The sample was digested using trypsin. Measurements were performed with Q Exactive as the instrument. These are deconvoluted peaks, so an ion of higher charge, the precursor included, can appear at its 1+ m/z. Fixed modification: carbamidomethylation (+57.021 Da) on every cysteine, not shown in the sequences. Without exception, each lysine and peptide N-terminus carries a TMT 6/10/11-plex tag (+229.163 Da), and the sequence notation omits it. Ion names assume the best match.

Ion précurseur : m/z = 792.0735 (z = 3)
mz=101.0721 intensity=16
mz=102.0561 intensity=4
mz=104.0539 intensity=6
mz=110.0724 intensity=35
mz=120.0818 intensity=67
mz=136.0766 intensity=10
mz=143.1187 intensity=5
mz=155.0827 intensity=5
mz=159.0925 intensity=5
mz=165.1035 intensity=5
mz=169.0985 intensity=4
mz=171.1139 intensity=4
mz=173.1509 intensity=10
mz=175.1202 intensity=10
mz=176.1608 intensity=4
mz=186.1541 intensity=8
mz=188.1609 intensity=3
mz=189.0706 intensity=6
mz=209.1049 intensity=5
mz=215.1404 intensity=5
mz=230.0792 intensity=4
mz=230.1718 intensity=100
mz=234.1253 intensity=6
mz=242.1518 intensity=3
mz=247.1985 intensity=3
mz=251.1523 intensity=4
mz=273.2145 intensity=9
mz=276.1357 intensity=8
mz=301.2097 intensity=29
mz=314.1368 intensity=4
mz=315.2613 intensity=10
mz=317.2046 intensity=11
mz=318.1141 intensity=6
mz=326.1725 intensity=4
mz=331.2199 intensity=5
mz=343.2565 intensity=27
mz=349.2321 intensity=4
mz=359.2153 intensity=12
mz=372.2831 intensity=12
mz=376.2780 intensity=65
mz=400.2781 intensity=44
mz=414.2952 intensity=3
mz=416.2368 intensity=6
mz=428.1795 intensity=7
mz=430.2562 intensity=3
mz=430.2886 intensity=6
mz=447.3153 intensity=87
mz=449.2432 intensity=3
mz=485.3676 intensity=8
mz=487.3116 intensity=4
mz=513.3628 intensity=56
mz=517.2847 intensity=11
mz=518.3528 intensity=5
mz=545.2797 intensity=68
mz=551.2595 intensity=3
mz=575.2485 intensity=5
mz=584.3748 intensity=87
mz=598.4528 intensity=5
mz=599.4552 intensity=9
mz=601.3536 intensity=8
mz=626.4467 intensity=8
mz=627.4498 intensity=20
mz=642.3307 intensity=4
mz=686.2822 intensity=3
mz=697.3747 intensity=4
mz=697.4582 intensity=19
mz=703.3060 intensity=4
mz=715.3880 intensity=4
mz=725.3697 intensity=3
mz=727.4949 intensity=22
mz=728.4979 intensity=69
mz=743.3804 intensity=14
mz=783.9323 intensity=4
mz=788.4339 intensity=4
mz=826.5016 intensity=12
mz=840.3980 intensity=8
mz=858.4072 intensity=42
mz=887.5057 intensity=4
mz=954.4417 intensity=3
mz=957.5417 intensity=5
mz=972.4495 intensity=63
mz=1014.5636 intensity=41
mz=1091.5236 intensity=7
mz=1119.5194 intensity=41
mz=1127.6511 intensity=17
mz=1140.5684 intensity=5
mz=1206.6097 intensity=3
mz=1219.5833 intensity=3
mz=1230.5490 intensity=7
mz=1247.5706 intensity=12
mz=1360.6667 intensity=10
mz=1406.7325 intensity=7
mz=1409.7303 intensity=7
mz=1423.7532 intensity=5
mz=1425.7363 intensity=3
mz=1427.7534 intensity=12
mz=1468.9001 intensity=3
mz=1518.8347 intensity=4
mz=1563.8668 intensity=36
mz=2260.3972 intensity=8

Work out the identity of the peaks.
ion	m/z
y1 +K	376.2780
y2 +A	447.3153
y3 +H	584.3748
y4 +L	697.4582
y4^2	349.2321
y5 +E	826.5016
y6 +M	957.5417
y7 +G	1014.5636
y8 +L	1127.6511
b1 +E	359.2153
b2 +G	416.2368
b3 +E	545.2797
b4 +P	642.3307
b5 +T	743.3804
b6 +D	858.4072
b7 +N	972.4495
b8 +F	1119.5194
b9 +Q	1247.5706
b10 +L	1360.6667
y2-NH3	430.2886
b5-H2O	725.3697
b6-H2O	840.3980
b7-H2O	954.4417
b9-NH3	1230.5490
a1	331.2199
a3	517.2847
a5	715.3880
a8	1091.5236
a9	1219.5833
int(LG-CO)	143.1187
int(LG)	171.1139
int(GM)	189.0706
int(HA)	209.1049
int(DN)	230.0792
int(QL)	242.1518
int(LH)	251.1523
int(FQ)	276.1357
int(PTD)	314.1368
int(GME)	318.1141
int(PTDN)	428.1795
int(PTDNF)	575.2485
int(PTDNFQ)	703.3060
imm Q	101.0721
imm E	102.0561
imm M	104.0539
imm H	110.0724
imm F	120.0818
cleaved tag	230.1718

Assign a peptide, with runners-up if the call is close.
EGEPTDNFQLGMELHAK (prob. 99%)

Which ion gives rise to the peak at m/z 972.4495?
Peak m/z 972.4495 -> b7: the first 7 residues (EGEPTDN), charge 1+.

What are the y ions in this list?
y1, y2, y3, y4, y5, y6, y7 and y8.

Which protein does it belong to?
Electron transfer flavoprotein-ubiquinone oxidoreductase (fixC, Q0KC07), residues 174 to 190.

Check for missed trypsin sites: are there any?
No missed cleavages.